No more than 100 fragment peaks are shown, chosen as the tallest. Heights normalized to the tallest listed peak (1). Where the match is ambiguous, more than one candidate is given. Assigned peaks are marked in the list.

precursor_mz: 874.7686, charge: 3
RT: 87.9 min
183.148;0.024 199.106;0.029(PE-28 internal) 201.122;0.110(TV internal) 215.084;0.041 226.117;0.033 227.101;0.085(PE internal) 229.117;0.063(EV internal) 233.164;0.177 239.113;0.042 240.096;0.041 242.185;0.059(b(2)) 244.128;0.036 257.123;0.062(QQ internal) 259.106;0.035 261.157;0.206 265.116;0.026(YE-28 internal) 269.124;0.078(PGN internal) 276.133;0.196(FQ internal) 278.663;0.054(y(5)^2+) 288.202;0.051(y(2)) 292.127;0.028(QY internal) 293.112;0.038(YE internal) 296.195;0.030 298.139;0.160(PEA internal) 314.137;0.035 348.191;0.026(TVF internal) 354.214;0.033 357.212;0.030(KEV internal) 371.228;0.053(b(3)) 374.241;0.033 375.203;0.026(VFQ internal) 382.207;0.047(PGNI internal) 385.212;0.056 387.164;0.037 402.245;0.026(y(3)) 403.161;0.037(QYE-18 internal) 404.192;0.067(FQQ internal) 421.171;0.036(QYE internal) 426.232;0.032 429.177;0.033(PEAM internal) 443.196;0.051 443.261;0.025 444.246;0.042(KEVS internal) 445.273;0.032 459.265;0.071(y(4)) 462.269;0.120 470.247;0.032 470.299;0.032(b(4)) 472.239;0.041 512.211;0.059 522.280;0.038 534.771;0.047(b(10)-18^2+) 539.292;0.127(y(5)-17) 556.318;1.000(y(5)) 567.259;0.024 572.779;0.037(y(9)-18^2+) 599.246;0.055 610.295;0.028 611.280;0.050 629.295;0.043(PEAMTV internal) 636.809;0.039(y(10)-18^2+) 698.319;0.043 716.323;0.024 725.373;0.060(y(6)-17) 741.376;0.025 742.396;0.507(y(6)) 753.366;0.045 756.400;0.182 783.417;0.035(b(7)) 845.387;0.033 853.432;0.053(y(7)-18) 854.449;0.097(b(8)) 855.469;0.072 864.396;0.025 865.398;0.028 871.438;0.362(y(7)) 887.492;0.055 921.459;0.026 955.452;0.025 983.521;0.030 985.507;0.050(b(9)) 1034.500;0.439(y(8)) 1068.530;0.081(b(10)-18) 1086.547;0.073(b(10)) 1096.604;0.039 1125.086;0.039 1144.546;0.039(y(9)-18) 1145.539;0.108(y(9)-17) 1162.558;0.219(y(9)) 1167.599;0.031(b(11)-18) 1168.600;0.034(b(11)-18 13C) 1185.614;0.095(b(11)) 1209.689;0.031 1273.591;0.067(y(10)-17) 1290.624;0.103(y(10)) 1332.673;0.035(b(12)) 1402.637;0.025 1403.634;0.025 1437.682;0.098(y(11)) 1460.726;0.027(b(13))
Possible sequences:
* IKEVSPEAMTVFQQYEWPGNIR (prob. 0.99)
PTMs: none | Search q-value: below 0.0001 | Protein: Nitrogen assimilation regulatory protein NtrX (ntrX, A0A0K2G9K9) | Protein positions: 337-358 | Precursor neutral mass: 2621.284 Da

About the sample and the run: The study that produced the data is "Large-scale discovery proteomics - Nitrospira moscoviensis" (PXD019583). The sample comes from Nitrospira moscoviensis. Sample details: run type: fraction series; strain: M-1; genome: NZ_CP011801.1; material: cells; medium: NOB mineral salts medium with nitrite; setting: membrane bioreactor, steady state; extract: soluble protein fraction, high pH reversed-phase fractionated; fraction: high pH fraction 6. The protein sample was treated with trypsin for digestion. Which instrument? Q Exactive.